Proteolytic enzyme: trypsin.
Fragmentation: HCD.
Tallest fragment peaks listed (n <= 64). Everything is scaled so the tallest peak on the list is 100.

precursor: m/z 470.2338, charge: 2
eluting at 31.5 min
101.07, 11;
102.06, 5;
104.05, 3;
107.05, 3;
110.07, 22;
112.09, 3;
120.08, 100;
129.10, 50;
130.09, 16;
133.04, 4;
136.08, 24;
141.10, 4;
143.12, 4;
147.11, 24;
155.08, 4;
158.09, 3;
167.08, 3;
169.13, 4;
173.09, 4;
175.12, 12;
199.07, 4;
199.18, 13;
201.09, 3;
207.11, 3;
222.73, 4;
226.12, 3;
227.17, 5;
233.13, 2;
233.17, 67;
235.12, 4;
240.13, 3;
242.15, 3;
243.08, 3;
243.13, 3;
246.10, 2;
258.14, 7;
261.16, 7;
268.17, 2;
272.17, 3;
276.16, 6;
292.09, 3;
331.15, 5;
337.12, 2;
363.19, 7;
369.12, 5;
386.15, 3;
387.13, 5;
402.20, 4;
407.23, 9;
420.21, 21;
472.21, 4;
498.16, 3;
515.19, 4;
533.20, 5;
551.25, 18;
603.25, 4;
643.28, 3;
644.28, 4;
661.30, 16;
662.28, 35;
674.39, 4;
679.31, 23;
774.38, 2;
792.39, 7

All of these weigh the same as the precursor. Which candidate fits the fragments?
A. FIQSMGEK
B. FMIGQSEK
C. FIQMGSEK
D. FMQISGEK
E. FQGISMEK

Answer: C
Looking at matched b and y ions, we get 6 for A, 4 for B, 8 for C, 4 for D and 3 for E.

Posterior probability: 99%
Ions assigned: 147.11 (y1), 276.16 (y2), 363.19 (y3), 420.21 (y4), 551.25 (y5), 679.31 (y6), 792.39 (y7), 261.16 (b2), 129.10 (y1-H2O), 130.09 (y1-NH3), 258.14 (y2-H2O), 402.20 (y4-H2O), 661.30 (y6-H2O), 662.28 (y6-NH3), 331.15 (y6-H2O++), 774.38 (y7-H2O), 233.17 (a2), 242.15 (internal-IQ), 101.07 (Q immonium), 102.06 (E immonium), 104.05 (M immonium), 120.08 (F immonium)